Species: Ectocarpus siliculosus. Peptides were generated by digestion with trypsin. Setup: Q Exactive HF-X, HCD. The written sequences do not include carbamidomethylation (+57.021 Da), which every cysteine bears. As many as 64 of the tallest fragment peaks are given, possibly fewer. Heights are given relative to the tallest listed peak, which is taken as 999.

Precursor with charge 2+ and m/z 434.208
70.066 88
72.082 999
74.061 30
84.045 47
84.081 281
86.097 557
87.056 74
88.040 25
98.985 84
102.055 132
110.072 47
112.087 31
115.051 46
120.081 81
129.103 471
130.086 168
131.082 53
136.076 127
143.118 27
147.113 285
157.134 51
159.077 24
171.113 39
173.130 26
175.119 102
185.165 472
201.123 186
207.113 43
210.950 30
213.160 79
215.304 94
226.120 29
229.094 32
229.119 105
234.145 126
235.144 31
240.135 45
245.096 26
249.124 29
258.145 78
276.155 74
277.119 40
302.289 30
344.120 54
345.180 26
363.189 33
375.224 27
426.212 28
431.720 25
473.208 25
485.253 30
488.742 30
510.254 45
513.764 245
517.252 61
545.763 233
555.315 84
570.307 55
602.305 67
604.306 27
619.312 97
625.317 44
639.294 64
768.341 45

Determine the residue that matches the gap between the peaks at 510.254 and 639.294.
Gap 129.040: glutamate (E), residue mass 129.043.

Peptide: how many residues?
7 amino acid residues.

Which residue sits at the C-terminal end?
Lysine (K).

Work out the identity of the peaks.
V immonium at 72.082 | y(1)-H2O at 129.103 | y(1) at 147.113 | K-NH3 immonium at 84.081 | a(2) at 201.123 | y(1)-NH3 at 130.086 | E immonium at 102.055 | y(2) at 234.145 | b(2) at 229.119 | F immonium at 120.081 | y(5) at 639.294 | E-H2O immonium at 84.045 | y(4) at 510.254 | y(6) at 768.341 | y(3) at 363.189 | y(3)-H2O at 345.180

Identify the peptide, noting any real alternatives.
VEEFESK [99%]